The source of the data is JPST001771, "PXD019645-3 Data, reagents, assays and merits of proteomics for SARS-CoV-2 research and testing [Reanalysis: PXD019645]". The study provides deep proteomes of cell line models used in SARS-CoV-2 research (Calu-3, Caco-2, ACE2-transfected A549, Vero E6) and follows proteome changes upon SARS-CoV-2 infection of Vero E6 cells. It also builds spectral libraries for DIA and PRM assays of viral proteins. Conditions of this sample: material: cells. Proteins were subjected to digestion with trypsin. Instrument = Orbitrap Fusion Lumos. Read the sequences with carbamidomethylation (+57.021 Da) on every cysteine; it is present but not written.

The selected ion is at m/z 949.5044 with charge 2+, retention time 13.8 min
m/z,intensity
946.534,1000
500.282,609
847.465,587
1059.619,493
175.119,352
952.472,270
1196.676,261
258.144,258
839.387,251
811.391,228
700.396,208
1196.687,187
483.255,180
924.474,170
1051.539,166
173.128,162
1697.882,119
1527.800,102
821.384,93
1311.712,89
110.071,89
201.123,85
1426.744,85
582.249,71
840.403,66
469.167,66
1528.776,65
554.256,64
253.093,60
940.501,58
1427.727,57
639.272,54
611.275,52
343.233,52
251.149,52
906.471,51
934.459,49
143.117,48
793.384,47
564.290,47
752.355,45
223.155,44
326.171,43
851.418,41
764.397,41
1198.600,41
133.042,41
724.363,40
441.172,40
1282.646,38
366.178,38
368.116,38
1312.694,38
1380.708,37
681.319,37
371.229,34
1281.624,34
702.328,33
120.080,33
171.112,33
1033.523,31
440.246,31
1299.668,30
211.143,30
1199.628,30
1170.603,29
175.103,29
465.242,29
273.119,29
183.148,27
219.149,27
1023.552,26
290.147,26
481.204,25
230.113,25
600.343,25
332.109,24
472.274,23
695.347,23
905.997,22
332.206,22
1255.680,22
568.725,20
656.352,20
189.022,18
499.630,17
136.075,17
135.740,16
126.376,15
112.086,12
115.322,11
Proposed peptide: SLGLTDDHIVFTVPIDR
Confidence in the match: 0.99
PTMs: none; Precursor error: -0.1 ppm; Intensity explained: 80%; Cleavages seen: 14 of 16
Ions assigned:
H immonium	110.07
R-NH3 immonium	112.09
F immonium	120.08
int(LG-CO)	143.12
int(LG)	171.11
a2	173.13
y1	175.12
int(PI-CO)	183.15
b2	201.12
int(PI)	211.14
int(HI-CO)	223.16
int(HI)	251.15
int(DH)	253.09
b3	258.14
y2-NH3	273.12
y2	290.15
int(PID)	326.17
int(TDD)	332.11
a4	343.23
int(DHI)	366.18
int(DDH)	368.12
b4	371.23
int(DHIV)	465.24
int(TDDH)	469.17
b5	472.27
int(DDHI)	481.20
y4-NH3	483.26
y4	500.28
y11^2	656.35
y6	700.40
b7	702.33
y13^2	764.40
a8	811.39
b8-H2O	821.38
b8	839.39
y7	847.47
a9	924.47
b9-H2O	934.46
precursor-H2O^2	940.50
y8	946.53
b9	952.47
a10	1023.55
b10-H2O	1033.52
b10	1051.54
y9	1059.62
y10	1196.68
b11	1198.60
b12	1299.67
y11	1311.71
b13-H2O	1380.71
y15	1697.88